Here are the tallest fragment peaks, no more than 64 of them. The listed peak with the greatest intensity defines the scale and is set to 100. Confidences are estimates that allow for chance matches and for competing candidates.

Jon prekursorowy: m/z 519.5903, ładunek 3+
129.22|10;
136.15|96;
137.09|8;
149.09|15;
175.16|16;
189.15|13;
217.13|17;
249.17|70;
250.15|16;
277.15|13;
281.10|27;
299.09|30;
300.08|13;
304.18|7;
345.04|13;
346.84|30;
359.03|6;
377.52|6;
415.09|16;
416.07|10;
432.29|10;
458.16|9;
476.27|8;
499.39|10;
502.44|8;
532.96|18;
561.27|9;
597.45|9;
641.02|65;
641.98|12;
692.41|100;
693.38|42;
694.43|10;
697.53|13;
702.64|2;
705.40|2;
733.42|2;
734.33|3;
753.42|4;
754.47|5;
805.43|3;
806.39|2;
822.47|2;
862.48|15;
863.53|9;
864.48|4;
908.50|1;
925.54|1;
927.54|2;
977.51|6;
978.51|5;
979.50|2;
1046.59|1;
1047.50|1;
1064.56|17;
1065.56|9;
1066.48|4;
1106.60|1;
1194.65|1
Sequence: YLSESDGIPYKER
Match confidence: 99%
Elemental formula: C69H105N17O24
Calculated monoisotopic mass: 1555.7518 Da
Protein: DENN domain-containing protein 2C (Dennd2c, Q6P9P8)
Residues: 209-221
Taxon: Mus musculus
Residues the ladder does not order: P9-Y10
Ion assignments: 136.15: imm. Y; 175.16: y1; 217.13: y3++; 249.17: a2; 277.15: b2; 304.18: y2; 346.84: y5++; 432.29: y3; 476.27: b4-NH3; 532.96: y9++; 597.45: y10++; 641.02: y11++; 692.41: y5; 693.38: y5 iso1; 697.53: y12++; 734.33: b7-H2O; 805.43: y6; 862.48: y7; 863.53: y7 iso1; 977.51: y8; 978.51: y8 iso1; 1064.56: y9; 1065.56: y9 iso1

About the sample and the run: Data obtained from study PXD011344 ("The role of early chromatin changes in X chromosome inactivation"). The sample derives from Mus musculus. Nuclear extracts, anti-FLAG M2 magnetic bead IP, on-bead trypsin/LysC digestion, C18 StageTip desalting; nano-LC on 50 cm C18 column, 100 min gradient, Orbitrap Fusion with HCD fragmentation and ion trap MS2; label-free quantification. Conditions of this sample: strain: TX1072 female embryonic stem cell line or derived clone; material: embryonic stem cell nuclear extract; extract: anti-FLAG immunoprecipitation, on-bead digest. The peptides result from digestion with trypsin. Instrument and fragmentation method: Orbitrap Fusion, HCD. Fragment m/z values are accurate only to about 0.5.